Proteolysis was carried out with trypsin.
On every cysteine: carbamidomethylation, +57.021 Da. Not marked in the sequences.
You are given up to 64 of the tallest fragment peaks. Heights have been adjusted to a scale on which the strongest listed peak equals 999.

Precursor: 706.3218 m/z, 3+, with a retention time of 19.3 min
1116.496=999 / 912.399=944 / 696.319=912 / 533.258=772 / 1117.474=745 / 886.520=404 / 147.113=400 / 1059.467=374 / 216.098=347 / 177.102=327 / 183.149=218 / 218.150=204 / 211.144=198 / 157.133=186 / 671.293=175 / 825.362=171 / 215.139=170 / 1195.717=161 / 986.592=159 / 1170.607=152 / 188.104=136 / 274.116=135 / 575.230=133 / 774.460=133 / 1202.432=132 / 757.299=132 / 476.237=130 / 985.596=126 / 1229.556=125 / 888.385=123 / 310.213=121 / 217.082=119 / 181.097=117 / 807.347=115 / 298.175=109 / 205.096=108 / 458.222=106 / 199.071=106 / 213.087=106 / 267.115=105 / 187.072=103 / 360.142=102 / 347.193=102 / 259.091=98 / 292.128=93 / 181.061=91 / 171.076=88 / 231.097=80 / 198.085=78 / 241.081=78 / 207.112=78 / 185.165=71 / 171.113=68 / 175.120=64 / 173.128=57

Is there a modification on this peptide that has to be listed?
None.

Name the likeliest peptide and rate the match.
NTEETIEALGFSEYGEEAK
Certainty: near certain, 99%

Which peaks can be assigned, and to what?
y1: 147.11
internal-LG: 171.11
internal-GF-CO: 177.10
internal-GE: 187.07
a2: 188.10
b2-H2O: 198.09
b2-NH3: 199.07
internal-GF: 205.10
internal-TE-H2O: 213.09
internal-TI: 215.14
b2: 216.10
internal-SE: 217.08
y2: 218.15
internal-TE: 231.10
internal-EE-H2O: 241.08
internal-EE: 259.09
internal-GFS-H2O: 274.12
internal-GFS: 292.13
y3: 347.19
internal-TEE: 360.14
y4-H2O: 458.22
y4: 476.24
y5: 533.26
b5: 575.23
b6-NH3: 671.29
y6: 696.32
y7-H2O: 807.35
y7: 825.36
b8: 888.39
y8: 912.40
y9: 1059.47
y10: 1116.50
y11: 1229.56

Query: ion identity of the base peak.
That's y10 at m/z 1116.496, in other words the last 10 residues (GFSEYGEEAK), charge 1+.

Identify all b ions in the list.
b2, b5 and b8.